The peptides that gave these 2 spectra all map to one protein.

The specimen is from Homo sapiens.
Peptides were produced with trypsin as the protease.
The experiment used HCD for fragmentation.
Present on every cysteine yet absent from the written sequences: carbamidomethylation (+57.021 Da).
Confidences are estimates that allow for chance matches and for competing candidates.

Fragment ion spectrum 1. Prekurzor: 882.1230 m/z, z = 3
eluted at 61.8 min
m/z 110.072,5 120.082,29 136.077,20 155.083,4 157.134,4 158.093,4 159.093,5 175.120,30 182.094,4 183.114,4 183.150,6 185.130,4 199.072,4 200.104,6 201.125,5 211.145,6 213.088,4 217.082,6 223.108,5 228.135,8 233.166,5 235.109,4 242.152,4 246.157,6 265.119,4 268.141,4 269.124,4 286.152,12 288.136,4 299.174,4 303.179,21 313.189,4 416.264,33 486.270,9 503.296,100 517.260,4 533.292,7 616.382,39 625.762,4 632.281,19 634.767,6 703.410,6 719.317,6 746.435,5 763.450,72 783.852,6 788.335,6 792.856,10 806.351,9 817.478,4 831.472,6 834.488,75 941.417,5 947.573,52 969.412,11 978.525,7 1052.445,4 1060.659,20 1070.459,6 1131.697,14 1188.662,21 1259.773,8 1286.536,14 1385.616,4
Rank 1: GRTMADSSYTSEVQAILAFLSLQR (0.99)
Fragment annotation: 120.08 is imm. F, 136.08 is imm. Y, 157.13 is int(AI-CO), 158.09 is b3++, 175.12 is y1, 183.11 is int(LS-H2O), 185.13 is int(AI), 199.07 is int(SE-H2O), 200.10 is int(QA), 201.13 is int(LS), 217.08 is int(SE), 228.14 is int(VQ), 242.15 is int(LQ), 265.12 is int(YT), 286.15 is y2-NH3, 299.17 is int(VQA), 303.18 is y2, 313.19 is int(QAI), 416.26 is y3, 486.27 is y4-NH3, 503.30 is y4, 517.26 is b5, 616.38 is y5, 632.28 is b6, 634.77 is b12-H2O++, 719.32 is b7, 763.45 is y6, 783.85 is b15-H2O++, 788.34 is b8-H2O, 792.86 is b15++, 806.35 is b8, 834.49 is y7, 941.42 is a9, 947.57 is y8, 969.41 is b9, 1052.45 is b10-H2O, 1060.66 is y9, 1070.46 is b10, 1131.70 is y10, 1286.54 is b12, 1385.62 is b13

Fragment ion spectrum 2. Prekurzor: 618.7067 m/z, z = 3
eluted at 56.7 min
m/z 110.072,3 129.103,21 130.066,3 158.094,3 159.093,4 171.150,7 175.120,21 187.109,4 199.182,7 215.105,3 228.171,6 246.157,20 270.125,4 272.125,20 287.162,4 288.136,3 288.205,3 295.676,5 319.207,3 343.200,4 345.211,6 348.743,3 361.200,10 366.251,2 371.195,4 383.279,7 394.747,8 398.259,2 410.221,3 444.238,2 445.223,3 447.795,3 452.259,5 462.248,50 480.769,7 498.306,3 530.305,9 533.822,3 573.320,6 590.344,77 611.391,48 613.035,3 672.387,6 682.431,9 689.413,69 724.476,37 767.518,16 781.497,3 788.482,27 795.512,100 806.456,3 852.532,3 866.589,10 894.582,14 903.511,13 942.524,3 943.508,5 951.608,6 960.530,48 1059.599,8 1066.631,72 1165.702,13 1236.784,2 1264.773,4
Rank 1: LIRIDLAVGDVVKTWR (0.99)
Fragment annotation: 158.09 is y1-NH3, 159.09 is imm. W, 175.12 is y1, 187.11 is int(DV-CO), 199.18 is a2, 215.11 is int(DV), 228.17 is int(VK), 270.13 is int(TW-H2O), 272.13 is int(VGD), 287.16 is y4-NH3++, 288.14 is int(TW), 295.68 is y4++, 345.21 is y5++, 361.20 is y2, 366.25 is b3-NH3, 371.20 is int(VGDV), 383.28 is b3, 394.75 is y6++, 398.26 is b7++, 444.24 is y3-H2O, 445.22 is y3-NH3, 447.80 is b8++, 452.26 is y7++, 462.25 is y3, 480.77 is y8++, 498.31 is int(IRID), 530.31 is y9++, 533.82 is b10++, 573.32 is y4-NH3, 590.34 is y4, 611.39 is b5, 613.04 is p-NH3+++, 672.39 is y5-NH3, 689.41 is y5, 724.48 is b6, 767.52 is a7, 788.48 is y6, 795.51 is b7, 866.59 is a8, 894.58 is b8, 903.51 is y7, 942.52 is y8-H2O, 943.51 is y8-NH3, 951.61 is b9, 960.53 is y8, 1059.60 is y9, 1066.63 is b10, 1165.70 is b11, 1264.77 is b12

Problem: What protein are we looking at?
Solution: Fermitin family homolog 3 (FERMT3, Q86UX7).

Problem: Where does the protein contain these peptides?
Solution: GRTMADSSYTSEVQAILAFLSLQR (458-481), LIRIDLAVGDVVKTWR (578-593).

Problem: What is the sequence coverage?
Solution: 6% of the sequence (40 out of 667 residues).